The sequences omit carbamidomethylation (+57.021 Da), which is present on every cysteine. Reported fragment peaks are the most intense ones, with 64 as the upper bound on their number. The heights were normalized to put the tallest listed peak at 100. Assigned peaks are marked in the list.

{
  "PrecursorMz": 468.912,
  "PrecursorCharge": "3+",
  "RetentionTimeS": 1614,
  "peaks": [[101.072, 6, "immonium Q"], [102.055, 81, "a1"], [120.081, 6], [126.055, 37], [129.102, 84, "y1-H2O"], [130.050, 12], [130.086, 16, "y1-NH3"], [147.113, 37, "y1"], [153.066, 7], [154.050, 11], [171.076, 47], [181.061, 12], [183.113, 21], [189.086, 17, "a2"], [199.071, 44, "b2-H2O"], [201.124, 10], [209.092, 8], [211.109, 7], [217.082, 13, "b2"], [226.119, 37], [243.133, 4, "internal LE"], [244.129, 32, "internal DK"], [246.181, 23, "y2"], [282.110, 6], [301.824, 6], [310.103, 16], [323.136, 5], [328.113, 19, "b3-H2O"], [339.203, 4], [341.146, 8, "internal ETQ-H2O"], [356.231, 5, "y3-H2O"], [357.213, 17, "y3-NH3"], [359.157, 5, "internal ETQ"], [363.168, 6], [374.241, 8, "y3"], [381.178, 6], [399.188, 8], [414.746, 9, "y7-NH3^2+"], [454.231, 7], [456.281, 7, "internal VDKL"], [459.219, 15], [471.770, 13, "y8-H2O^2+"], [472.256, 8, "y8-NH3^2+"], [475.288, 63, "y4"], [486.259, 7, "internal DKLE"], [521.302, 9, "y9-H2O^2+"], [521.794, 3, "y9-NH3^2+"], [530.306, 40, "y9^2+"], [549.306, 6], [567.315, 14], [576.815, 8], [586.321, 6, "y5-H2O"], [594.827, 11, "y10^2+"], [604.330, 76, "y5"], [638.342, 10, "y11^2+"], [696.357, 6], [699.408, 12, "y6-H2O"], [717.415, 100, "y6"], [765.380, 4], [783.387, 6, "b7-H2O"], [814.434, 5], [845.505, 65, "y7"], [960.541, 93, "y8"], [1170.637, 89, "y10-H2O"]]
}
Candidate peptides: {"ESEVDKLETQVK": 0.99}
Explained intensity: 76% | Protein: Tropomyosin (SMACR_07536, A0A8S9A0W7) | Protein positions: 54-65 | Precursor neutral mass: 1403.714 Da | Termini: one end was not made by the enzyme | Residues the ladder does not order: none

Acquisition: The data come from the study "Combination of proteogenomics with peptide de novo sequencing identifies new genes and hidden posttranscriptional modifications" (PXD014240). Origin (species): Sordaria macrospora. Sample conditions: strain: R19027 (wild type); genotype: wild type; genome: PRJNA391581; material: mycelium; time: 7 days; medium: BMM liquid medium; method: trypsin digestion, pH 8. Digestion was done with trypsin.